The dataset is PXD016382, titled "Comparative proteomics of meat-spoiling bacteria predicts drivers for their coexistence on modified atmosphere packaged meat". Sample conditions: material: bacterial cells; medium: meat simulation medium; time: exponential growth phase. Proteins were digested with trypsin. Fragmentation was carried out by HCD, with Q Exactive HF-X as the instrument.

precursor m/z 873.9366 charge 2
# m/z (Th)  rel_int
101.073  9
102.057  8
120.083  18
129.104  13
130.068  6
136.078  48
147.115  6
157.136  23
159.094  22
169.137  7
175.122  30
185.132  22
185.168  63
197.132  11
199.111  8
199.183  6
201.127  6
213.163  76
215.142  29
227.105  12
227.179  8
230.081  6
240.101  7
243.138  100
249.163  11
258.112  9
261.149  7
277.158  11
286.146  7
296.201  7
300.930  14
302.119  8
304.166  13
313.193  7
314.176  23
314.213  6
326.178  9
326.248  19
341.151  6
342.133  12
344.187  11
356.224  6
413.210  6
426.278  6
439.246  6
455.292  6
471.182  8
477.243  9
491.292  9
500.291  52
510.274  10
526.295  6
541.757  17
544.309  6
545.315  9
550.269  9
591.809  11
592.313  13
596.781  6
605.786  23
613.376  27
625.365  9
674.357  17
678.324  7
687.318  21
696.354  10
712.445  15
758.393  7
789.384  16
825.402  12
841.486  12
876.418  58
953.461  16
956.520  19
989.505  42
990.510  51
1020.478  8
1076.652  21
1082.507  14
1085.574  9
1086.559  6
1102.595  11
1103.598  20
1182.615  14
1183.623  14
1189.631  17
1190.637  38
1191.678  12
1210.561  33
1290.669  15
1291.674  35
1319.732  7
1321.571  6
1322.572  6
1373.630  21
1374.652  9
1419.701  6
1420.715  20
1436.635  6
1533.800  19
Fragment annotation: imm Q 101.073 | imm E 102.057 | imm Y 136.078 | imm W 159.094 | y2-H2O 243.138 | y2 261.149 | y3-H2O 356.224 | b5 510.274 | b9^2 541.757 | b10-H2O^2 596.781 | b10^2 605.786 | b11^2 687.318 | b6 696.354 | b7 825.402 | b8 953.461 | b9 1082.507 | b10 1210.561 | b11 1373.630
Likeliest peptide: TTVHAWEQEQYLEL
Assignment confidence: 99%
Could also be: nothing close
PTMs: none; Chemical formula: C79H115N19O26; Theoretical neutral mass: 1745.8261 Da; Mass error: +18.6 ppm; Explained intensity: 23%; From protein: Glutamine synthetase (glnA, A0A1D2LWE1); Measured neutral mass: 1745.859 Da